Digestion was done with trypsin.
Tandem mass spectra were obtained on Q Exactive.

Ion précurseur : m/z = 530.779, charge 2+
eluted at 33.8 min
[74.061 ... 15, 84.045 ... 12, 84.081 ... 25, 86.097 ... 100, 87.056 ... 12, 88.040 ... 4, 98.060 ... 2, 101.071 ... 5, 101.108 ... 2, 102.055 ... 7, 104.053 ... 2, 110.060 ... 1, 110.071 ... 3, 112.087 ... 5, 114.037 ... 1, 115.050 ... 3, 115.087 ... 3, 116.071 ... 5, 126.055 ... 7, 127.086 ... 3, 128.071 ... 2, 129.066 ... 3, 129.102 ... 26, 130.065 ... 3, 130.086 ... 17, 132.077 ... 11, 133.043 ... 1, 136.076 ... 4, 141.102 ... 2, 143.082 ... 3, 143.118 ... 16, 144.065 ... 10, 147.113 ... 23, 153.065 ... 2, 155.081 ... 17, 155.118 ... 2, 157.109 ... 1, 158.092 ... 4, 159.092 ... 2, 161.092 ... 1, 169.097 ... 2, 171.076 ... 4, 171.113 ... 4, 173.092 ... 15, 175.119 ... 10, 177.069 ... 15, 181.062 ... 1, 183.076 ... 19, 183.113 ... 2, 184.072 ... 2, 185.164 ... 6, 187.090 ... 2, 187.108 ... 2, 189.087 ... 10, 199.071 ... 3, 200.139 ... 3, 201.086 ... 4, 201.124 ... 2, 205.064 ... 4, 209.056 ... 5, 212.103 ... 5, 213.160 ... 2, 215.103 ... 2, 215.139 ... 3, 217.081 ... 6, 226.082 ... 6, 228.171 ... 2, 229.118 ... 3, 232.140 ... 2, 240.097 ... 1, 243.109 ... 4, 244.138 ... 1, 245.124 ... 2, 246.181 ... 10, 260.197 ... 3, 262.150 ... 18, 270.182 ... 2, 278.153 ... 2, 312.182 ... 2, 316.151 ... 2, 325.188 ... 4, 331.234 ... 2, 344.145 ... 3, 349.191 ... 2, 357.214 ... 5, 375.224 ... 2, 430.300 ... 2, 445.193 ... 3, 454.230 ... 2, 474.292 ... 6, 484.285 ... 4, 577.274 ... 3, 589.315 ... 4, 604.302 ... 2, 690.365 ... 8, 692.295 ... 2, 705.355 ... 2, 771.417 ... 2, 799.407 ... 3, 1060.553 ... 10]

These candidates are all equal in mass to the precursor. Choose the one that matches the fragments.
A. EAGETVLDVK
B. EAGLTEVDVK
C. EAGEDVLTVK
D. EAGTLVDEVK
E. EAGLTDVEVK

Answer: E

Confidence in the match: very high
Peak assignments:
Imm-L/I 86.097
y1-H2O 129.102
Imm-K-NH3 84.081
y1 147.113
b2-H2O 183.076
y1-NH3 130.086
Imm-T 74.061
a2 173.092
Imm-E-H2O 84.045
precursor 1060.553
y2 246.181
y6 690.365
a1 102.055
y4 474.292
y3-H2O 357.214
y5 589.315
Imm-D 88.040
b2 201.086
internal TDVE 445.193
internal DVE 344.145
y2-H2O 228.171
internal TDV 316.151
b5-H2O 454.230
y3 375.224
Imm-K 101.108
b3-H2O 240.097